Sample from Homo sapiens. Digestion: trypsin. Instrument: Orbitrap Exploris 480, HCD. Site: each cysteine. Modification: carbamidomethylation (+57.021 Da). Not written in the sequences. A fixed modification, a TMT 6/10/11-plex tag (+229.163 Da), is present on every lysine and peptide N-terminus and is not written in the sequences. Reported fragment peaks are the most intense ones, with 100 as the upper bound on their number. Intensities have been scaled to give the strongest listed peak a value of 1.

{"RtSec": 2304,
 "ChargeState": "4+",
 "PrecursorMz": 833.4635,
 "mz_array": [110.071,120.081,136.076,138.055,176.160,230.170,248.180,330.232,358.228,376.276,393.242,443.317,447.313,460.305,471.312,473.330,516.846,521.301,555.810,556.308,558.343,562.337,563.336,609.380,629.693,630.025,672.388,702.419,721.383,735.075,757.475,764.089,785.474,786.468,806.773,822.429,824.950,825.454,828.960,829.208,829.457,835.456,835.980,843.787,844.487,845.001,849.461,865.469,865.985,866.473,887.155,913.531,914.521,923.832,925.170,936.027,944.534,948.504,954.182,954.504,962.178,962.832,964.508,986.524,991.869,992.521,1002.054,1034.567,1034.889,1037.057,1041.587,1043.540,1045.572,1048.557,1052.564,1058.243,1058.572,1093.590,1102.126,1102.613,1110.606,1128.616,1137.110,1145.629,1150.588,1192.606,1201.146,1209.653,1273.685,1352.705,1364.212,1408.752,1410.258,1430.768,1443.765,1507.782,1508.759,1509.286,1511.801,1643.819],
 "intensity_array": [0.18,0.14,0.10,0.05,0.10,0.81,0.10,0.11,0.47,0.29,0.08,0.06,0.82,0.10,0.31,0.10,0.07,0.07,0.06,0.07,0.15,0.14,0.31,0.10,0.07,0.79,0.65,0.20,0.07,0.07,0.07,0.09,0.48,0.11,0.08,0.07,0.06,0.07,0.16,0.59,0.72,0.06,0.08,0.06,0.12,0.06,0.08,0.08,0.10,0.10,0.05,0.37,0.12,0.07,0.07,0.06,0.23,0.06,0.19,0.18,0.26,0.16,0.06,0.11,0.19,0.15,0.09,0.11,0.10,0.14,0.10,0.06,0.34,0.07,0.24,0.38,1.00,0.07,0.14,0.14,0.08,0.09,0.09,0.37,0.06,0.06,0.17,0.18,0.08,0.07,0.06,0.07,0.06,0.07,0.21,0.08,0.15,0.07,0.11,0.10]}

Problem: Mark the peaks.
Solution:
y1+: 376.276
y2+: 447.313
y3+: 562.337
y4++: 460.305
y5++: 516.846
y7++: 609.380
y9++: 702.419
y11++: 844.487
y11+++: 563.336
y13++: 944.534
y13+++: 630.025
y14++: 1002.054
y15++: 1045.572
y16++: 1102.126
y16+++: 735.075
y17++: 1145.629
y17+++: 764.089
y18++: 1209.653
y18+++: 806.773
y19++: 1273.685
y19+++: 849.461
y20+++: 887.155
y21+++: 925.170
y22++: 1430.768
y22+++: 954.182
y23+++: 991.869
b1+: 358.228
b2+: 471.312
b3+: 558.343
b4+: 672.388
b5+: 785.474
b6+: 913.531
b7+: 1041.587
b8+: 1128.616
b11+: 1443.765
b13+: 1643.819
b15++: 964.508
b21+++: 923.832
b22+++: 962.178
y11-NH3++: 835.980
y13-NH3++: 936.027
y15-NH3++: 1037.057
y16-NH3++: 1093.590
y17-NH3++: 1137.110
y18-NH3++: 1201.146
b8-H2O+: 1110.606
a1+: 330.232
a2+: 443.317
a5+: 757.475
parent-H2O++++: 828.960
parent-NH3++++: 829.208
tag ion: 230.170
parent-NH3++++ M+1: 829.457

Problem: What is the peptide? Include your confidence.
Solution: QISNLQQSISDAEQRGENALKDAK
How sure: very strong

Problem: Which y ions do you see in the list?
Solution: y1, y2, y3, y4, y5, y7, y9, y11, y13, y14, y15, y16, y17, y18, y19, y20, y21, y22 and y23.

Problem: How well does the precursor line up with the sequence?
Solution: The calculated m/z equals 833.4610; accordingly, the error equals +3.0 ppm.